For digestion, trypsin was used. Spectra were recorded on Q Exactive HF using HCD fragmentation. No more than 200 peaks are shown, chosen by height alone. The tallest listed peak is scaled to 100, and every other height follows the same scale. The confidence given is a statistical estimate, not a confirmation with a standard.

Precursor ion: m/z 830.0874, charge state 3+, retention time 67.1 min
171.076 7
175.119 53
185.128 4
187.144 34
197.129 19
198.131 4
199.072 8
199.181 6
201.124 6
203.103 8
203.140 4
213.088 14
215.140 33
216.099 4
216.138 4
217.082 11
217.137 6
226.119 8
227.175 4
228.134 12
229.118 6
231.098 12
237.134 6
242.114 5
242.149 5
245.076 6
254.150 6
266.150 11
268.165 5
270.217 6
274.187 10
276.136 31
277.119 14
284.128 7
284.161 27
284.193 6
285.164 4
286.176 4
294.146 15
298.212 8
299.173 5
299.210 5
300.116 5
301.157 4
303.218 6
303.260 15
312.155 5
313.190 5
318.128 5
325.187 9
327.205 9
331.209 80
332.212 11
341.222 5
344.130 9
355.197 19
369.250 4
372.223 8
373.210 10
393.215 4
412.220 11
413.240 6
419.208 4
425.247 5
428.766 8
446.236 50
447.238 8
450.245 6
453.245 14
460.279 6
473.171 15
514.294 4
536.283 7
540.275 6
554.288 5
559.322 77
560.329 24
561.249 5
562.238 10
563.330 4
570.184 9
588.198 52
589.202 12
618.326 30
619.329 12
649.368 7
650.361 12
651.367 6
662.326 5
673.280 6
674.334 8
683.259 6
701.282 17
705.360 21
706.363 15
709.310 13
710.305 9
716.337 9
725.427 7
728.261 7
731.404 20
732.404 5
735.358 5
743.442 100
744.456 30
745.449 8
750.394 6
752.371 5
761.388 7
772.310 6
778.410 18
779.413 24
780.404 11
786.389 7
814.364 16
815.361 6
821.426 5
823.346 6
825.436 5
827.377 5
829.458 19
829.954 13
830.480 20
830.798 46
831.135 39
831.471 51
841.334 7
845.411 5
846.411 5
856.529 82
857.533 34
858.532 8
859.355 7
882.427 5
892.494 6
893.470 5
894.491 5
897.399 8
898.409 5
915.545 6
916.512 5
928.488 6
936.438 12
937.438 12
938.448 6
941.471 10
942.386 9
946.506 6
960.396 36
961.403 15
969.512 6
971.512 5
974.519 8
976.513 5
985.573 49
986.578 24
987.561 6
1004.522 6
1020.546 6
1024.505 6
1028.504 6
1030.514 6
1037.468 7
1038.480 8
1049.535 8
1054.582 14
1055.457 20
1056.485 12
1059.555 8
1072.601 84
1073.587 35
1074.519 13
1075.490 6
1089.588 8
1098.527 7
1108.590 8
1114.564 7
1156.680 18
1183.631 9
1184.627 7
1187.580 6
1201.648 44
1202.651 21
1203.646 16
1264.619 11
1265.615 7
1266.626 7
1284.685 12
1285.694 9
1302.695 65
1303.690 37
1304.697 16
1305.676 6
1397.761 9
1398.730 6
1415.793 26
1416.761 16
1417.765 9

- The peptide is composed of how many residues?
  Residues: 22.

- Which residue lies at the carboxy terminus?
  R, that is, arginine.

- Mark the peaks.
  743.442 y6, 1072.601 y9, 856.529 y7, 331.209 y3, 559.322 y5, 1302.695 y11, 175.119 y1, 588.198 internal PDMED, 446.236 y4, 985.573 y8, 1201.648 y10, 1303.690 y11 isotope, 960.396 b9, 857.533 y7 isotope, 187.144 a2, 215.140 b2, 284.161 b3-H2O, 1415.793 y12, 560.329 y5 isotope, 986.578 y8 isotope, 1202.651 y10 isotope, 197.129 b2-H2O, 355.197 b4-H2O, 701.282 internal PDMEDI, 1304.697 y11 2nd isotope, 1203.646 y10 2nd isotope, 473.171 internal PDME, 961.403 b9 isotope, 213.088 internal PD, 1054.582 y9-H2O, 231.098 internal TE, 589.202 internal PDMED isotope, 1284.685 y11-H2O, 217.082 internal ES, 332.212 y3 isotope, 373.210 b4, 274.187 y2, 344.130 internal PDM, 942.386 b9-H2O, 1397.761 y12-H2O, 1183.631 y10-H2O, 1285.694 y11-H2O isotope, 716.337 b7, 199.072 internal ES-H2O, 428.766 y7²⁺, 372.223 y6²⁺, 1049.535 y18-H2O²⁺, 858.532 y7 2nd isotope, 203.103 internal TE-CO, 298.212 internal IK[Propionyl], 447.238 y4 isotope, 1184.627 y10-H2O isotope, 725.427 y6-H2O, 245.076 internal ED, 229.118 internal DI, 413.240 internal K[Propionyl]LD, 201.124 internal DI-CO, 270.217 internal IK[Propionyl]-CO, 199.181 internal IL-CO, 318.128 internal TES, 198.131 b2-H2O isotope, 285.164 b3-H2O isotope, 227.175 internal IL

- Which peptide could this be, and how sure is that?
  * ITSAPDMEDILTESEIK[Propionyl]LDGVR	90%